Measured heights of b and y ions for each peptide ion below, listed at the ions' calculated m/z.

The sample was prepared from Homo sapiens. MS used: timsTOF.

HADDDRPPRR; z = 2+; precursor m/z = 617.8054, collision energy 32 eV
439.1572   55 b4; 525.3256   65 y4; 554.1841   100 b5; 681.4267   50 y5
710.2852   76 b6; 796.4537   37 y6; 1060.4918   74 b9

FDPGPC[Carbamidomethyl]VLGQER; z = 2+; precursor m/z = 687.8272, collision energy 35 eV
432.2201   51 y3; 489.2416   72 y4; 602.3256   61 y5; 701.3940   82 y6
886.4128   53 b8; 958.4775   81 y8; 1015.4990   64 y9; 1112.5518   100 y10

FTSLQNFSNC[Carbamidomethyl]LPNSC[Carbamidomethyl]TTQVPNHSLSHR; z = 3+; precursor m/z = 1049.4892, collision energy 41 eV
474.2439   51 y8^2; 577.2980   71 b5; 691.3409   58 b6; 736.3849   72 y6
838.4094   100 b7; 917.9343   59 y16^2; 947.4806   54 y8; 1155.0292   57 y20^2
1285.5848   20 y22^2; 1349.6141   42 y23^2

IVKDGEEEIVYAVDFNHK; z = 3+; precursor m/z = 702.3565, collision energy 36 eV
273.1452   78 y4^2; 284.1717   61 y2; 380.1928   7 y6^2; 398.2146   59 y3
450.7191   80 b8^2; 497.2431   44 y8^2; 545.2831   25 y4; 546.7773   44 y9^2
556.7953   42 b10^2; 603.3193   60 y10^2; 638.3270   65 b11^2; 642.3457   38 b6
660.3100   68 y5; 667.8406   70 y11^2; 759.3784   33 y6; 771.3883   35 b7
830.4155   100 y7; 900.4309   72 b8; 946.9549   51 y16^2; 979.9783   64 b17^2
993.4789   71 y8; 996.4891   60 y17^2; 1013.5150   47 b9; 1092.5472   42 y9
1112.5834   8 b10; 1205.6313   21 y10; 1334.6740   35 y11

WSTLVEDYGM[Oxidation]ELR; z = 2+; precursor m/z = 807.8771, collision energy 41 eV
274.1186   100 b2; 288.2030   58 y2; 488.2504   48 b4; 587.3188   86 b5
621.3025   14 y5; 716.3614   47 b6; 784.3658   74 y6; 831.3883   88 b7
899.3928   70 y7; 1028.4353   42 y8; 1127.5038   65 y9; 1240.5878   8 y10
1341.6355   8 y11

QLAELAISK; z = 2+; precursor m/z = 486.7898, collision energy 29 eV
234.1448   40 y2; 313.1870   48 b3; 347.2289   52 y3; 418.2660   54 y4
531.3501   100 y5; 626.3508   36 b6; 660.3926   64 y6; 731.4298   49 y7
844.5139   39 y8